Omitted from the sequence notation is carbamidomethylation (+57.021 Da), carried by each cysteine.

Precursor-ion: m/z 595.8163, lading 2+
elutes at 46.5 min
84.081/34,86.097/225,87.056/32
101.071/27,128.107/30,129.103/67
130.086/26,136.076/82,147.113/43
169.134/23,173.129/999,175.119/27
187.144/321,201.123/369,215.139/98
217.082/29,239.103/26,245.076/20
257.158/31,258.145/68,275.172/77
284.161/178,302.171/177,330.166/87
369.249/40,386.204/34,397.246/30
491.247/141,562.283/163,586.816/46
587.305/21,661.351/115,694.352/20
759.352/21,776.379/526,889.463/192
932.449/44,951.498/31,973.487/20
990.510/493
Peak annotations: 147.113 y1+ +K | 275.172 y2+ +Q | 491.247 y4+ +SE | 562.283 y5+ +A | 661.351 y6+ +V | 776.379 y7+ +D | 889.463 y8+ +I | 990.510 y9+ +T | 201.123 b2+ +SI | 302.171 b3+ +T | 129.103 y1-H2O+ | 130.086 y1-NH3+ | 257.158 y2-H2O+ | 258.145 y2-NH3+ | 386.204 y3-H2O+ | 759.352 y7-NH3+ | 973.487 y9-NH3+ | 284.161 b3-H2O+ | 397.246 b4-H2O+ | 173.129 a2+ | 586.816 parent-H2O++ | 587.305 parent-NH3++ | 187.144 int(IT-CO) | 215.139 int(IT) | 217.082 int(SE) | 330.166 int(TID) | 84.081 immonium K-NH3 | 86.097 immonium L/I | 101.071 immonium Q
Top candidate: SITIDVASEQK (confident, 99%)
Molecular formula: C50H87N13O20 | Theoretical neutral mass: 1189.6190 Da | Error: -0.8 ppm | Bond coverage: 8 of 10 | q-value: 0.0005 | Neutral mass: 1189.618 Da

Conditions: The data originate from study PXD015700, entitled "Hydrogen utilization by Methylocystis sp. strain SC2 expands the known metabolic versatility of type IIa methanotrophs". Organism: Methylocystis hydrogenophila. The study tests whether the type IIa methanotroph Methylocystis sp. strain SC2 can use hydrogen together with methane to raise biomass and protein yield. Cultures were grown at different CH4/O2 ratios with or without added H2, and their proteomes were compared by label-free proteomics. Sample conditions: strain: SC2; material: cells. Digestion was done with trypsin. The instrument in this experiment was Q Exactive.